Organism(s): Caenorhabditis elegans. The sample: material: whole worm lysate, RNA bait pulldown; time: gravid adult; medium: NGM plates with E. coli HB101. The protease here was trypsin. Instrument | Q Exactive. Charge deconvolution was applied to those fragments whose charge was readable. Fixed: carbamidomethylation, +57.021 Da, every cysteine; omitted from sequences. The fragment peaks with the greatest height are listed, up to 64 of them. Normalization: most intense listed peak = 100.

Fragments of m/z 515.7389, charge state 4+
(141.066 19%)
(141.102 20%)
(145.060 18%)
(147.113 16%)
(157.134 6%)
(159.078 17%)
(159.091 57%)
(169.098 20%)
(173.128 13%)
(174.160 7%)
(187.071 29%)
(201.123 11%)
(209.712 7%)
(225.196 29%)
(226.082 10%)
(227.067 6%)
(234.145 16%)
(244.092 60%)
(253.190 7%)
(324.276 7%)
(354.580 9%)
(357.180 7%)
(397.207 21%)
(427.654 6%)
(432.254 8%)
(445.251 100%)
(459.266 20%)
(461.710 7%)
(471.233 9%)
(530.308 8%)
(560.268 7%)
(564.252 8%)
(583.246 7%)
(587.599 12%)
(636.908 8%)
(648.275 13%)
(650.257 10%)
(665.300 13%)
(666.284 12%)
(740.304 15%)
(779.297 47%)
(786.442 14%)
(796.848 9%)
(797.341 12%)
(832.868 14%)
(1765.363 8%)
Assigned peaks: 147.113 (y1), 740.304 (y11++), 796.848 (y12++), 587.599 (y14+++), 187.071 (b2), 397.207 (b4), 159.078 (a2)
ID: GELPAICFNDDRHVCEK
Probability: 90%
Modified residues: only the fixed ones | Molecular formula: C86H134N26O29S2 | Theoretical neutral mass: 2058.9251 Da | Precursor mass error: +0.7 ppm | Explained intensity: 15% | Bond coverage: 6 of 16 | From protein: Uncharacterized helicase C28H8.3 (C28H8.3, Q09475) | Residues: 1142-1158